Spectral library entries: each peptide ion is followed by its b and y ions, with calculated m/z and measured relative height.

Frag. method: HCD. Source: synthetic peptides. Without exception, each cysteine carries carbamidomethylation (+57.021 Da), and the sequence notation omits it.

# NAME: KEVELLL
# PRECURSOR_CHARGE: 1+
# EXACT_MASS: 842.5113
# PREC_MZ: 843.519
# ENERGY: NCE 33
132.102/0.04 = y1
245.186/0.15 = y2
258.145/0.38 = b2
357.213/0.47 = b3
486.256/0.48 = b4
599.340/1.00 = b5
712.424/0.65 = b6
END

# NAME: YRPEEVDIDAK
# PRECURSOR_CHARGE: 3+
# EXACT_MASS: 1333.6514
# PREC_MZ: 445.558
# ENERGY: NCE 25
147.113/0.09 = y1
218.150/0.18 = y2
223.634/0.01 = y4++
273.637/0.02 = b4++
281.148/0.01 = y5++
320.172/0.09 = b2
330.682/0.03 = y6++
333.177/0.12 = y3
338.158/0.13 = b5++
387.693/0.04 = b6++
417.224/0.02 = b3
445.206/0.05 = b7++
446.261/1.00 = y4
508.251/0.04 = y9++
546.267/0.11 = b4
561.288/0.52 = y5
586.301/0.03 = y10++
660.356/0.11 = y6
675.310/0.53 = b5
774.378/0.03 = b6
789.399/0.03 = y7
889.405/0.05 = b7
918.441/0.01 = y8
END

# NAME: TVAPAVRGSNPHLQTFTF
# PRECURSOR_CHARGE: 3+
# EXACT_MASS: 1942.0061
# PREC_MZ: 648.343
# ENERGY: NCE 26
166.086/0.60 = y1
201.123/0.88 = b2
267.134/0.40 = y2
272.160/0.23 = b3
369.213/0.01 = b4
414.202/0.02 = y3
440.250/0.01 = b5
477.262/0.01 = b10++
525.788/0.01 = b11++
594.318/0.04 = b12++
643.309/0.03 = y5
650.860/0.06 = b13++
702.855/0.01 = y12++
714.889/0.13 = b14++
752.389/0.01 = y13++
765.413/0.14 = b15++
787.907/0.02 = y14++
836.434/0.57 = y15++
838.947/0.18 = b16++
871.952/1.00 = y16++
889.471/0.19 = b17++
893.452/0.01 = y7
921.487/0.02 = y17++
953.516/0.02 = b10
990.504/0.03 = y8
1187.628/0.01 = b12
1300.712/0.01 = b13
END

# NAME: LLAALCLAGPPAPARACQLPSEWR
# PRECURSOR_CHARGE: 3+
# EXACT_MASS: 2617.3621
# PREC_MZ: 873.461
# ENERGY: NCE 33
175.119/0.15 = y1
227.175/0.36 = b2
298.213/0.29 = b3
361.198/0.28 = y2
369.250/0.21 = b4
458.238/0.04 = y7++
482.334/0.05 = b5
642.364/0.08 = b6
674.326/0.06 = y5
735.867/0.10 = y12++
819.912/0.10 = y14++
868.438/0.74 = y15++
896.949/1.00 = y16++
915.468/0.03 = y7
932.468/0.77 = y17++
989.010/0.35 = y18++
1069.025/0.56 = y19++
1125.567/0.21 = y20++
1161.086/0.14 = y21++
1196.604/0.20 = y22++
END

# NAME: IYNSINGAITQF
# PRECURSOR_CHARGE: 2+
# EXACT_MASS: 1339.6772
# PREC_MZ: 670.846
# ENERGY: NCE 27
166.086/1.00 = y1
277.155/0.17 = b2
294.145/0.23 = y2
391.198/0.11 = b3
395.193/0.29 = y3
478.230/0.13 = b4
591.314/0.05 = b5
833.415/0.22 = b8
946.499/0.11 = b9
1047.547/0.21 = b10
1175.605/0.31 = b11
END

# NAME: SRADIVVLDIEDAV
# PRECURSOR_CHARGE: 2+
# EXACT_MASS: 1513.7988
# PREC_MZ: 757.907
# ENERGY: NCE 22
189.123/0.14 = y2
304.150/0.14 = y3
371.216/0.08 = b7++
433.193/0.12 = y4
485.272/0.20 = b9++
541.814/0.27 = b10++
543.289/0.13 = b5
546.277/0.11 = y5
606.335/0.27 = b11++
642.357/0.36 = b6
661.304/0.15 = y6
663.849/0.83 = b12++
699.367/1.00 = b13++
741.425/0.57 = b7
774.388/0.17 = y7
854.509/0.54 = b8
873.456/0.09 = y8
969.536/0.40 = b9
1082.620/0.37 = b10
1211.663/0.21 = b11
1326.690/0.12 = b12
1397.727/0.09 = b13
END

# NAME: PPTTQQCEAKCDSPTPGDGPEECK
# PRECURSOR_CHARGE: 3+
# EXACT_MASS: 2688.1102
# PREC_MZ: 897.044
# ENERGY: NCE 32
147.113/0.07 = y1
296.160/0.06 = b3
307.143/0.28 = y2
397.208/0.07 = b4
436.186/0.08 = y3
494.706/0.17 = y9++
525.267/0.07 = b5
637.272/0.04 = y12++
651.284/0.11 = b11++
653.325/0.12 = b6
662.281/0.11 = y5
708.798/0.21 = b12++
719.303/0.66 = y6
752.314/0.10 = b13++
813.356/0.07 = b7
834.330/0.09 = y7
838.848/0.04 = y15++
851.364/0.18 = b15++
874.367/0.04 = y16++
891.351/0.33 = y8
942.399/0.22 = b8
985.915/0.18 = b18++
988.404/1.00 = y9
1013.436/0.35 = b9
1014.425/0.16 = b19++
1089.452/0.09 = y10
1141.531/0.08 = b10
1186.505/0.31 = y11
1273.536/0.15 = y12
1296.536/0.06 = y23++
1388.563/0.05 = y13
1503.620/0.06 = b13
1548.594/0.05 = y14
END

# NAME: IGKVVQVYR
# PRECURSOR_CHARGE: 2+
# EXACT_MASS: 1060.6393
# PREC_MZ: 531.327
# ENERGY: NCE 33
171.113/0.03 = b2
175.119/0.09 = y1
299.208/0.16 = b3
338.182/0.07 = y2
382.227/0.01 = y6++
398.276/0.35 = b4
437.251/0.10 = y3
446.274/0.31 = y7++
474.785/0.52 = y8++
497.345/0.06 = b5
565.309/0.36 = y4
625.403/0.02 = b6
664.378/1.00 = y5
724.472/0.01 = b7
763.446/0.82 = y6
887.535/0.01 = b8
891.541/0.07 = y7
948.562/0.21 = y8
END

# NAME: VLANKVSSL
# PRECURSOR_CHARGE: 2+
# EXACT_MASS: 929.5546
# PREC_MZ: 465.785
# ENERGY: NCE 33
132.102/0.24 = y1
213.160/0.99 = b2
219.134/0.25 = y2
284.197/0.06 = b3
306.166/0.05 = y3
359.708/0.01 = y7++
398.240/0.04 = b4
405.234/0.04 = y4
416.250/0.04 = y8++
526.335/0.30 = b5
533.329/0.31 = y5
625.403/0.06 = b6
647.372/0.31 = y6
712.435/0.04 = b7
718.409/1.00 = y7
799.467/0.02 = b8
831.493/0.20 = y8
END

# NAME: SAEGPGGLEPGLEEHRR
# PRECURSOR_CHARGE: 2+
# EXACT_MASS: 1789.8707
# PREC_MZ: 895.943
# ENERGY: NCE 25
175.119/0.05 = y1
468.279/0.08 = y3
497.265/0.08 = y8++
597.322/0.06 = y4
646.839/0.04 = y11++
752.387/0.45 = y14++
798.363/0.15 = b9
816.908/0.04 = y15++
895.416/1.00 = b10
993.522/0.20 = y8
1323.606/0.04 = b14
1616.766/0.06 = b16
END

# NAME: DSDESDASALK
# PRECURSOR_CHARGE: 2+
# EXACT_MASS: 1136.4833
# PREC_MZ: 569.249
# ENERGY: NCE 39
147.113/0.83 = y1
203.066/0.93 = b2
260.197/0.71 = y2
318.093/0.24 = b3
331.234/0.50 = y3
418.266/0.60 = y4
447.136/0.09 = b4
489.303/0.68 = y5
604.330/0.40 = y6
691.362/1.00 = y7
820.405/0.31 = y8
935.432/0.35 = y9
END

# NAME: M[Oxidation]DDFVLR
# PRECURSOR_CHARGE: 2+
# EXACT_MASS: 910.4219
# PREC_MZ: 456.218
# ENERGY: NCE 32
175.119/0.65 = y1
263.070/0.21 = b2
267.674/0.02 = y4++
288.203/0.89 = y2
325.187/0.01 = y5++
378.097/0.15 = b3
382.701/0.01 = y6++
387.271/0.72 = y3
525.165/0.03 = b4
534.340/1.00 = y4
624.233/0.01 = b5
649.367/0.59 = y5
764.394/0.37 = y6
END

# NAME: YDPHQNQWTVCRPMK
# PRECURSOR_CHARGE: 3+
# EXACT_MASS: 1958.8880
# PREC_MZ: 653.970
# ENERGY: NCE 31
147.113/0.27 = y1
279.098/0.37 = b2
375.206/0.06 = y3
395.707/0.13 = y6++
446.231/0.17 = y7++
531.307/0.12 = y4
539.270/0.07 = y8++
641.268/0.05 = b5
660.321/0.06 = y10++
691.338/0.56 = y5
724.350/0.39 = y11++
790.406/0.66 = y6
792.880/0.35 = y12++
841.406/1.00 = y13++
883.369/0.22 = b7
891.454/0.83 = y7
907.398/0.05 = b14++
1077.533/0.13 = y8
1319.635/0.04 = y10
1447.693/0.05 = y11
END

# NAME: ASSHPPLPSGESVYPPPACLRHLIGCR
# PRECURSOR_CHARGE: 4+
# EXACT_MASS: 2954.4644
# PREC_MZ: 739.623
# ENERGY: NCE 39
159.076/0.03 = b2
175.119/0.19 = y1
383.167/0.09 = b4
392.171/0.04 = y3
394.208/0.02 = b8++
437.725/0.01 = b9++
451.573/0.04 = y11+++
480.220/0.04 = b5
483.924/0.15 = y12+++
505.255/0.03 = y4
516.275/0.04 = y13+++
530.757/0.02 = b11++
574.273/0.03 = b12++
577.273/0.03 = b6
592.811/0.02 = y9++
618.339/0.02 = y5
628.329/0.04 = y10++
676.856/0.29 = y11++
690.357/0.28 = b7
705.338/0.02 = b14++
725.382/0.51 = y12++
755.398/0.08 = y6
773.908/1.00 = y13++
855.440/0.25 = y14++
855.441/0.25 = b24+++
874.442/0.04 = b9
874.448/0.04 = b25+++
904.974/0.02 = y15++
931.463/0.05 = b10
948.490/0.03 = y16++
1060.506/0.06 = b11
1147.538/0.08 = b12
1246.606/0.05 = b13
END